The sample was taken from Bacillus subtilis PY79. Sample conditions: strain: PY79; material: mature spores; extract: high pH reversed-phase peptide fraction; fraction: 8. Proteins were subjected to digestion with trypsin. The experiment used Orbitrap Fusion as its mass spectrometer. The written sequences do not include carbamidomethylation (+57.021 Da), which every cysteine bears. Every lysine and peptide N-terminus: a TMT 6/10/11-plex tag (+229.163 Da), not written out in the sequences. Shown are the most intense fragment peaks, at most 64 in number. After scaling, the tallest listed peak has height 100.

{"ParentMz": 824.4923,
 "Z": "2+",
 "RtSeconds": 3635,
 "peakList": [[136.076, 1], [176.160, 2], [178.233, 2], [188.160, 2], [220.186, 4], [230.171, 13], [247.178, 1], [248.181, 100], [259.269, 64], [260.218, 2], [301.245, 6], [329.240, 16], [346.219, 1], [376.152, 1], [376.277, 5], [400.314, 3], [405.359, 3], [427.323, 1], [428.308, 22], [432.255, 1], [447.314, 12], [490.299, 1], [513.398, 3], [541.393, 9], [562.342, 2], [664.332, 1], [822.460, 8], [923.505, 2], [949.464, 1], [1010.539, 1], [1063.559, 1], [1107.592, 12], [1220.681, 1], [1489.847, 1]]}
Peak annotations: 376.277: y1 +K | 447.314: y2 +A | 562.342: y3 +D | 822.460: y5 +PY | 923.505: y6 +T | 1010.539: y7 +S | 1107.592: y8 +P | 1220.681: y9 +I | 329.240: b1 +V | 428.308: b2 +V | 541.393: b3 +I | 301.245: a1 | 400.314: a2 | 513.398: a3 | 376.152: int PYD | 136.076: immonium Y | 230.171: intact tag
Best match: VVIPSTPYDAK (0.99)
Mods: only the fixed ones; Chemical formula: C71[13C]8H128N14[15N]2O21; Calculated monoisotopic mass: 1646.9649 Da; Precursor error: +3.1 ppm; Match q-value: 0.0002; From protein: Pyruvate dehydrogenase E1 component subunit beta (pdhB, P21882); Location: 145-155